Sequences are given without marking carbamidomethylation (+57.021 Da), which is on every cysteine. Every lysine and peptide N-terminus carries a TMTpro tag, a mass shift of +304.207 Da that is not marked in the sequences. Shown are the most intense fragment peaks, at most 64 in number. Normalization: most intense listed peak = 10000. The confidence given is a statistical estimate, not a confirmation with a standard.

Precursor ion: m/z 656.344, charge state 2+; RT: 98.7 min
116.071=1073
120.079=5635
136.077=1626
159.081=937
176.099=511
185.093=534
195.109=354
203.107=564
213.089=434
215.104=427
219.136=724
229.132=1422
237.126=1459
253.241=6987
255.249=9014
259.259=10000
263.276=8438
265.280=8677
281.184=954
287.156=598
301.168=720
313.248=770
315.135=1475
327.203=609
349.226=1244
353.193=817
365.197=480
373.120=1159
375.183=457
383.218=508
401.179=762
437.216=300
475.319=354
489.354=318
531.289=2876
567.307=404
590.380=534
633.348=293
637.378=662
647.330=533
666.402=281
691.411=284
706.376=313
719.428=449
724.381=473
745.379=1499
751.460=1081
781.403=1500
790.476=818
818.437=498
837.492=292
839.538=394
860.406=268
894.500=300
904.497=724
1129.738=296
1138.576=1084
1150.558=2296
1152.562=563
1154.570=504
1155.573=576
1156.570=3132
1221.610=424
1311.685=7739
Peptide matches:
#1 FDVDIGGER	65%
#2 other	35%
Measured neutral mass: 1310.673 Da
Labelled peaks: Imm-F (120.079), y4-NH3 (401.179), y5 (531.289), b2 (567.307), parent-H2O++ (647.330), y7 (745.379), b4 (781.403), y8 (860.406), parent (1311.685)

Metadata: Sample species: Cricetulus griseus. The proteins had been digested by trypsin. The instrument was timsTOF Pro.